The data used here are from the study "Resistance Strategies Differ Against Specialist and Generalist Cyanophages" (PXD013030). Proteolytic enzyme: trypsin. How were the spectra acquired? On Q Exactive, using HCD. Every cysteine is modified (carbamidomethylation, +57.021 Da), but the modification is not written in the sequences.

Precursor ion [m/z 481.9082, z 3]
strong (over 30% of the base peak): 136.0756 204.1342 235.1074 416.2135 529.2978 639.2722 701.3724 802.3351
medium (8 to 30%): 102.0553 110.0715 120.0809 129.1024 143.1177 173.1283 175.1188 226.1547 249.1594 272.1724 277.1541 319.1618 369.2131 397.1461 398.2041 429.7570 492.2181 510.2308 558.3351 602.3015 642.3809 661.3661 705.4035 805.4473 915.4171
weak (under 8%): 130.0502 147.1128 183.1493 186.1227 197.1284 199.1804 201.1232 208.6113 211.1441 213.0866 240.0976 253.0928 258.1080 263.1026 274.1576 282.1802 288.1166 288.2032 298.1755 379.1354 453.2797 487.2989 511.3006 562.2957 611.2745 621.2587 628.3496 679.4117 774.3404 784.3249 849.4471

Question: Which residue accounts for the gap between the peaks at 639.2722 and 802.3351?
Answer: Gap: 163.0629 | Match: tyrosine (Y) | Residue mass: 163.0633

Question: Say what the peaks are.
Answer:
| m/z | ion |
|---|---|
| 147.1128 | y(1) +K |
| 204.1342 | y(2) +G |
| 319.1618 | y(3) +D |
| 416.2135 | y(4) +P |
| 208.6113 | y(4)^2 |
| 529.2978 | y(5) +L |
| 642.3809 | y(6) +L |
| 805.4473 | y(7) +Y |
| 253.0928 | b(2) +HN(+0.98) |
| 397.1461 | b(4) +GS |
| 510.2308 | b(5) +L |
| 639.2722 | b(6) +E |
| 802.3351 | b(7) +Y |
| 915.4171 | b(8) +L |
| 129.1024 | y(1)-H2O |
| 186.1227 | y(2)-H2O |
| 398.2041 | y(4)-H2O |
| 379.1354 | b(4)-H2O |
| 492.2181 | b(5)-H2O |
| 621.2587 | b(6)-H2O |
| 784.3249 | b(7)-H2O |
| 611.2745 | a(6) |
| 774.3404 | a(7) |
| 173.1283 | int SL-CO |
| 183.1493 | int LP-CO |
| 201.1232 | int SL |
| 211.1441 | int LP |
| 213.0866 | int PD |
| 249.1594 | int YL-CO |
| 277.1541 | int YL |
| 102.0553 | imm(E) |
| 110.0715 | imm(H) |
| 136.0756 | imm(Y) |

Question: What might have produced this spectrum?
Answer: HN(+0.98)GSLEYLLPDGK
Estimated confidence: 98%
Next best: none found

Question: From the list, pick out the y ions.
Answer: y1, y2, y3, y4, y5, y6 and y7.

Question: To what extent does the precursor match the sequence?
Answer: Expected m/z 481.9087; deviation -1.0 ppm.

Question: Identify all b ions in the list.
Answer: b2, b4, b5, b6, b7 and b8.